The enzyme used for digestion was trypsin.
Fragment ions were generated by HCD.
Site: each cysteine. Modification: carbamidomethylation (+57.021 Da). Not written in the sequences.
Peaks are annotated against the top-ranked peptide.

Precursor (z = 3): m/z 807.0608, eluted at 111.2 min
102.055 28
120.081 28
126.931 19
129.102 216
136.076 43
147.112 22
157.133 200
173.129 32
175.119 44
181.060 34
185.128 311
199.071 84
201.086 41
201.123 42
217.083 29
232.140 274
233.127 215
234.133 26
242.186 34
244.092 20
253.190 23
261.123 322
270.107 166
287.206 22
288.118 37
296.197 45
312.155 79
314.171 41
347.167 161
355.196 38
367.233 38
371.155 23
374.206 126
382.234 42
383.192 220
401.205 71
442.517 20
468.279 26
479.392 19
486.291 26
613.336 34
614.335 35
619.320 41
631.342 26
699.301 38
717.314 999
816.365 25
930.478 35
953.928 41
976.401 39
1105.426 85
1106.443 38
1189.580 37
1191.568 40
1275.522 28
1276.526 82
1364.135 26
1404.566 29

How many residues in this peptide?
Residue count: 23.

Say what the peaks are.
{"y7": 717.314, "int PY": 261.123, "b2": 185.128, "y2": 232.140, "b4-H2O": 383.192, "int PY-CO": 233.127, "a2": 157.133, "int GDP": 270.107, "y3": 347.167, "int IPY": 374.206, "y11": 1105.426, "int ES-H2O": 199.071, "b4": 401.205, "y1": 175.119, "Y immonium": 136.076, "int SI": 201.123, "b3": 314.171, "int AE": 201.086, "y10": 976.401, "y7-H2O": 699.301, "int AES": 288.118, "int LK": 242.186, "int SI-CO": 173.129, "int ES": 217.083, "y14": 1404.566, "E immonium": 102.055, "int PYLKE": 631.342, "int DPGT": 371.155}

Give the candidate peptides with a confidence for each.
IAESIPYLKEGIESGDPGTDDGR (0.99)

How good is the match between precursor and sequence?
The expected m/z is 807.0590, making the error +2.3 ppm.

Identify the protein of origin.
Aspartyl/asparaginyl beta-hydroxylase (ASPH, Q12797), residues 504 to 526.